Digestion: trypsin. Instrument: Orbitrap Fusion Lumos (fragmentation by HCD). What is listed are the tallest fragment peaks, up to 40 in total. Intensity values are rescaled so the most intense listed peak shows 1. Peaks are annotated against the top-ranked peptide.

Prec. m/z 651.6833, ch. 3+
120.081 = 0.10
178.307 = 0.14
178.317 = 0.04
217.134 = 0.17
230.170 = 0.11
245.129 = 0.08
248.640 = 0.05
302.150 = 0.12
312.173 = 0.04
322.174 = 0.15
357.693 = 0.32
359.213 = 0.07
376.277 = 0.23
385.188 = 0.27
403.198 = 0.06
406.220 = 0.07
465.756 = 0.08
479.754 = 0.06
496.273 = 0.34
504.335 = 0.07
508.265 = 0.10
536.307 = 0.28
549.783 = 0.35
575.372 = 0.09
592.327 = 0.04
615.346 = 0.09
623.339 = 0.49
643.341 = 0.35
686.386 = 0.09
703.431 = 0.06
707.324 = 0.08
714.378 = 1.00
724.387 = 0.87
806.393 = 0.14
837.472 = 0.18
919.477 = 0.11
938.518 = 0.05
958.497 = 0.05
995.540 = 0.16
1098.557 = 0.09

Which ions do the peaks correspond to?
y1+ +K[TMT6plex] 376.277, y2+ +C[Carbamidomethyl] 536.307, y3+ +S 623.339, y3++ 312.173, y4+ +T 724.387, y5+ +I 837.472, y6+ +T 938.518, y7+ +G 995.540, b1+ +[TMT6plex]-E 359.213, b2+ +H 496.273, b2++ 248.640, b3+ +F 643.341, b3++ 322.174, b4+ +A 714.378, b4++ 357.693, b5++ +P 406.220, b6+ +F 958.497, b6++ 479.754, b7++ +G 508.265, b8-H2O+ 1098.557, b8-H2O++ 549.783, a3+ 615.346, a4+ 686.386, int(PF-CO) 217.134, int(PF) 245.129, int(PFG) 302.150, int(PFGT) 403.198, F immonium 120.081, tag ion 230.170

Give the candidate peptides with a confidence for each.
[TMT6plex]-EHFAPFGTITSC[Carbamidomethyl]K[TMT6plex], 99%

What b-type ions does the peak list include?
b1, b2, b3, b4, b5, b6 and b7.

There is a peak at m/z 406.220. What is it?
The m/z 406.220 peak is b5++, meaning the first 5 residues (EHFAP), charge 2+.

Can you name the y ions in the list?
y1, y2, y3, y4, y5, y6 and y7.